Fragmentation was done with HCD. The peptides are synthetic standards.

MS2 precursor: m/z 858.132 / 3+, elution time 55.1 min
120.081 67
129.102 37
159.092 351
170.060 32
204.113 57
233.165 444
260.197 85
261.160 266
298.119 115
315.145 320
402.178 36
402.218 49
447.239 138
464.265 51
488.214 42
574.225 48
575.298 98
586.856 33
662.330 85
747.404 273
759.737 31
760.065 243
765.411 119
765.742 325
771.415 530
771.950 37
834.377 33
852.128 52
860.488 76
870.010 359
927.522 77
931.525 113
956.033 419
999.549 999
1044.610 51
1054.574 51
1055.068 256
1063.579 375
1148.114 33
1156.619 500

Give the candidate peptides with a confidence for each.
1. FIWQSGDPVQLEKIALPQFDIK, probability 0.99

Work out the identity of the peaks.
120.08 imm F; 129.10 y1-H2O; 159.09 imm W; 233.17 a2; 260.20 y2; 261.16 b2; 315.15 internal WQ; 402.18 internal WQS; 447.24 b3; 488.21 internal PQFD; 575.30 b4; 586.86 y10++; 662.33 b5; 747.40 y6; 771.42 y20+++; 771.95 y13++; 834.38 b7; 852.13 p-H2O+++; 860.49 y7; 870.01 y15++; 927.52 y16++; 931.53 y8; 956.03 y17++; 999.55 y18++; 1044.61 y9; 1054.57 y19-H2O++; 1055.07 y19-NH3++; 1063.58 y19++; 1156.62 y20++